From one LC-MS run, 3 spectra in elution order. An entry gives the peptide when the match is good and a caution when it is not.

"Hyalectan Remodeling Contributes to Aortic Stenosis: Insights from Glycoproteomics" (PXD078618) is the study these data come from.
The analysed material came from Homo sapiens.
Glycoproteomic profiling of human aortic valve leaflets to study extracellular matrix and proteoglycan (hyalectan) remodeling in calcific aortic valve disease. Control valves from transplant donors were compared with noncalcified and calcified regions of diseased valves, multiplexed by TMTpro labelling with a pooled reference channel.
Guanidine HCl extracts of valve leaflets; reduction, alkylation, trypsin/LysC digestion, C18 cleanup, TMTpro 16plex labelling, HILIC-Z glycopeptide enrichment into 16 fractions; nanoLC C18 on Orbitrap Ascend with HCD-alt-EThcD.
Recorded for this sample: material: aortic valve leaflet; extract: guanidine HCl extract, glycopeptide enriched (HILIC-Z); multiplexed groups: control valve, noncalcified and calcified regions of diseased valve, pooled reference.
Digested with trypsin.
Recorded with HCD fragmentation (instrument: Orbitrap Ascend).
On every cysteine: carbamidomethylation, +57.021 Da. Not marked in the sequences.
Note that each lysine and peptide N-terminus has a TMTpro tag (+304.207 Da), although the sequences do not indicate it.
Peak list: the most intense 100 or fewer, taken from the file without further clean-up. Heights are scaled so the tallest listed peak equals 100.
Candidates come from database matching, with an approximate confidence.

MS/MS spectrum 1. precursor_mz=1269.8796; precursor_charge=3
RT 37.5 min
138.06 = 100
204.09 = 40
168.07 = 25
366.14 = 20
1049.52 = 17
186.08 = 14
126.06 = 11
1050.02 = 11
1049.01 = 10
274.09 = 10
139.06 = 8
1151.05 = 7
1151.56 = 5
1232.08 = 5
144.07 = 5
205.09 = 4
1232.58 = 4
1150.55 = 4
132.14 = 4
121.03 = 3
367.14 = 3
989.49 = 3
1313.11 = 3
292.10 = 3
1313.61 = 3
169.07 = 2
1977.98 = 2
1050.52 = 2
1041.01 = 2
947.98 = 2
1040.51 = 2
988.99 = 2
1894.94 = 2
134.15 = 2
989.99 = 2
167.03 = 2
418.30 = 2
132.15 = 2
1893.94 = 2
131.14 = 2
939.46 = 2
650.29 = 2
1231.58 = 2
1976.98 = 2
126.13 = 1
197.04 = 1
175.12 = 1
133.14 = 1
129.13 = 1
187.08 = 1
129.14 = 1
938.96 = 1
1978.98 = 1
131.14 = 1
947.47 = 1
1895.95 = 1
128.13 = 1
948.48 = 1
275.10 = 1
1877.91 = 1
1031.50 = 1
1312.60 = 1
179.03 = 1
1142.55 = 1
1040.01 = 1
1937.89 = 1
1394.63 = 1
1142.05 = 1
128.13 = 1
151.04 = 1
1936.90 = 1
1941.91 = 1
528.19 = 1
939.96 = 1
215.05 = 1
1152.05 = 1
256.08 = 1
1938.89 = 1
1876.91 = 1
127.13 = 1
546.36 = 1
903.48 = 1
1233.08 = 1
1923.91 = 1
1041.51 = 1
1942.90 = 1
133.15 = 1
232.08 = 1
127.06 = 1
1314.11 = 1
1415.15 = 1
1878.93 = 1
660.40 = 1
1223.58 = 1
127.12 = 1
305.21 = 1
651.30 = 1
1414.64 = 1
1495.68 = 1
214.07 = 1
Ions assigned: 138.06 = HexNAc fragment oxonium; 204.09 = HexNAc oxonium; 168.07 = HexNAc-2H2O oxonium; 366.14 = HexHexNAc oxonium; 1049.52 = Y1 2+ iso1; 186.08 = HexNAc-H2O oxonium; 1050.02 = Y1 2+ iso2; 1049.01 = Y1 2+; 274.09 = NeuAc-H2O oxonium; 139.06 = HexNAc fragment oxonium iso1; 1151.05 = Y2 2+ iso1; 1151.56 = Y2 2+ iso2; 144.07 = HexNAc fragment oxonium; 205.09 = HexNAc oxonium iso1; 1150.55 = Y2 2+; 132.14 = tag reporter; 367.14 = HexHexNAc oxonium iso1; 1313.11 = Y4 2+ iso1; 292.10 = NeuAc oxonium; 1313.61 = Y4 2+ iso2; 169.07 = HexNAc-2H2O oxonium iso1; 1050.52 = Y1 2+ iso3; 947.98 = Y0 2+ iso1; 1894.94 = Y0 iso1; 134.15 = tag reporter; 418.30 = b1; 132.15 = tag reporter; 1893.94 = Y0; 131.14 = tag reporter; 650.29 = y5; 1231.58 = Y3 2+; 126.13 = tag reporter; 175.12 = y1; 133.14 = tag reporter; 129.13 = tag reporter; 187.08 = HexNAc-H2O oxonium iso1; 129.14 = tag reporter; 131.14 = tag reporter; 947.47 = Y0 2+; 1895.95 = Y0 iso2; 128.13 = tag reporter; 948.48 = Y0 2+ iso2; 275.10 = NeuAc-H2O oxonium iso1; 1312.60 = Y4 2+; 128.13 = tag reporter; 1152.05 = Y2 2+ iso3; 127.13 = tag reporter; 133.15 = tag reporter; 1314.11 = Y4 2+ iso3; 127.12 = tag reporter; 305.21 = tag ion; 651.30 = y5 iso1
Assignment: LQNNENN[+1913.6770]ISCVER (0.90)
PTMs: an N-glycan of composition HexNAc4Hex5NeuAc1 on N7; Matched intensity: 82%; Cleavages seen: 3 of 12; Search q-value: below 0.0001

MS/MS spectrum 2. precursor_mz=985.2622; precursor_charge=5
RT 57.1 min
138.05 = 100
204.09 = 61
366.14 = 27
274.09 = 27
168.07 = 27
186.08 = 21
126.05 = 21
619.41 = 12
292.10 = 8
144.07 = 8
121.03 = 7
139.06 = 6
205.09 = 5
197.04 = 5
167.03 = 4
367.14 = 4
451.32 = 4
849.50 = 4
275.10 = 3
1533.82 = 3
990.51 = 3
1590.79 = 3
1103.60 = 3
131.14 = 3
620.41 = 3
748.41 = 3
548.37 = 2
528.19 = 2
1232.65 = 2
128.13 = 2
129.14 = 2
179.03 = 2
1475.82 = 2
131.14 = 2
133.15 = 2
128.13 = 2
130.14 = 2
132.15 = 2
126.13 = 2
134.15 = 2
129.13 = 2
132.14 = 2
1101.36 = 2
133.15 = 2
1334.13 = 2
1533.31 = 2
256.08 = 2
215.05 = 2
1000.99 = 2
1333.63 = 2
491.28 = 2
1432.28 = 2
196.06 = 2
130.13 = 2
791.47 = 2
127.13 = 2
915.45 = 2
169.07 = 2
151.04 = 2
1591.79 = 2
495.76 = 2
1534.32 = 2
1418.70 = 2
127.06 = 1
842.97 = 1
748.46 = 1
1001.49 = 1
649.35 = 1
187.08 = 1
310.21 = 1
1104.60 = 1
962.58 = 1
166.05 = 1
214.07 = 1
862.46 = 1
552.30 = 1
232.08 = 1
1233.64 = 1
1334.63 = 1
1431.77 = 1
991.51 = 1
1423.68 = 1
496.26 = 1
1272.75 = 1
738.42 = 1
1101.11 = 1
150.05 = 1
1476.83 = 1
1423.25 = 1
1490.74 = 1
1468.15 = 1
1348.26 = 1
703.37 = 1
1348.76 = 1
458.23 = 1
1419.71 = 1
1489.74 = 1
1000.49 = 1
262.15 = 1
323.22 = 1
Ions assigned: 138.05 = HexNAc fragment oxonium; 204.09 = HexNAc oxonium; 366.14 = HexHexNAc oxonium; 274.09 = NeuAc-H2O oxonium; 168.07 = HexNAc-2H2O oxonium; 186.08 = HexNAc-H2O oxonium; 619.41 = y3; 292.10 = NeuAc oxonium; 144.07 = HexNAc fragment oxonium; 139.06 = HexNAc fragment oxonium iso1; 205.09 = HexNAc oxonium iso1; 367.14 = HexHexNAc oxonium iso1; 451.32 = y1; 849.50 = y5; 275.10 = NeuAc-H2O oxonium iso1; 1533.82 = Y1 2+ iso1; 990.51 = b7; 1590.79 = b13; 1103.60 = b8; 131.14 = tag reporter; 620.41 = y3 iso1; 748.41 = b5; 528.19 = Hex2HexNAc oxonium; 1232.65 = b9; 128.13 = tag reporter; 129.14 = tag reporter; 131.14 = tag reporter; 133.15 = tag reporter; 128.13 = tag reporter; 130.14 = tag reporter; 132.15 = tag reporter; 126.13 = tag reporter; 134.15 = tag reporter; 129.13 = tag reporter; 132.14 = tag reporter; 133.15 = tag reporter; 1533.31 = Y1 2+; 491.28 = b2; 1432.28 = Y0 2+ iso1; 130.13 = tag reporter; 127.13 = tag reporter; 169.07 = HexNAc-2H2O oxonium iso1; 1591.79 = b13 iso1; 1534.32 = Y1 2+ iso2; 1418.70 = b11; 748.46 = y4; 649.35 = b4; 187.08 = HexNAc-H2O oxonium iso1; 310.21 = y3 2+; 1104.60 = b8 iso1; 962.58 = y6; 862.46 = b6; 1233.64 = b9 iso1; 1431.77 = Y0 2+; 991.51 = b7 iso1; 1272.75 = y9; 1419.71 = b11 iso1
Assignment: ADGTVNQIEGEATPVNLTEPAK plus an N-glycan near 2060 Da; its composition is open (0.90)

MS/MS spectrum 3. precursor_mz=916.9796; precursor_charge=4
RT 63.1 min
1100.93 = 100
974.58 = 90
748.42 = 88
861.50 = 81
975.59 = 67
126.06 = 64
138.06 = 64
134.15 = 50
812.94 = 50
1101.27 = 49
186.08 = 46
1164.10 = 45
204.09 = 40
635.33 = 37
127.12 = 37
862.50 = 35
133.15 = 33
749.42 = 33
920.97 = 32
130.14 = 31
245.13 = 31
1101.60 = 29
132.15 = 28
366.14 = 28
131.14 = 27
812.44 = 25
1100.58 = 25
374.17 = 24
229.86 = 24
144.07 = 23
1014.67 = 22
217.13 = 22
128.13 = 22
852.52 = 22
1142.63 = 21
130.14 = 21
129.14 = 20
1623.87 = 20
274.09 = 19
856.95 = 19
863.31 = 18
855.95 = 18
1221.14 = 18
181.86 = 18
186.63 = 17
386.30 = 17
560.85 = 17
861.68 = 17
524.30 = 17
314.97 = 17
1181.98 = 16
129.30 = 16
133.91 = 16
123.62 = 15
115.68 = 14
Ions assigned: none made
Assignment: no confident match